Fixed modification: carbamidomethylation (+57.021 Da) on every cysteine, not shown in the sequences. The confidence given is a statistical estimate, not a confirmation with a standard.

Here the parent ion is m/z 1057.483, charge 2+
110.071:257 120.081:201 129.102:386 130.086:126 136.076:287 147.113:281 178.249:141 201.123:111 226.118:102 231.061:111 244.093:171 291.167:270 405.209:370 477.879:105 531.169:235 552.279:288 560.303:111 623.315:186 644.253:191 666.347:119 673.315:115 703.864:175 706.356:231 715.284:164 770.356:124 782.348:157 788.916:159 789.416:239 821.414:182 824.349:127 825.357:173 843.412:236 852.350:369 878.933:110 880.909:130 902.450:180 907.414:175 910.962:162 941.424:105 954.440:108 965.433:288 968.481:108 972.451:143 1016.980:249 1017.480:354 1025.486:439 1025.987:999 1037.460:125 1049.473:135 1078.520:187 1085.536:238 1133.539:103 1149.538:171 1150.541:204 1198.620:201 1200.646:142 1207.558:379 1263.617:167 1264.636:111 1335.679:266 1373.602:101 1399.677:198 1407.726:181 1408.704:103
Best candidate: DDQDGLAHLLEHM(+15.99)AFNGSK - 99%
Formula: C89H136N26O32S | Monoisotopic mass: 2112.9535 Da | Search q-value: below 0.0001 | Observed mass: 2112.951 Da
Identified fragments: 110.071 = H immonium, 120.081 = F immonium, 129.102 = y1-H2O, 130.086 = y1-NH3, 147.113 = y1, 231.061 = b2, 291.167 = y3, 405.209 = y4, 531.169 = b5, 552.279 = y5, 623.315 = y6, 644.253 = b6, 706.356 = y7-CH4SO, 715.284 = b7, 770.356 = y7, 824.349 = a8, 843.412 = y8-CH4SO, 852.350 = b8, 907.414 = y8, 965.433 = b9, 972.451 = y9-CH4SO, 1025.486 = precursor-CH4SO^2, 1025.987 = precursor-CH4SO^2+i, 1078.520 = b10, 1085.536 = y10-CH4SO, 1149.538 = y10, 1150.541 = y10+i, 1198.620 = y11-CH4SO, 1207.558 = b11, 1335.679 = y12-CH4SO, 1399.677 = y12

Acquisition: Taxonomy: Prevotella intermedia ATCC 25611 = DSM 20706. Conditions of this sample: strain: ATCC 25611. Proteolytic enzyme: trypsin. Acquired on Orbitrap Fusion Lumos.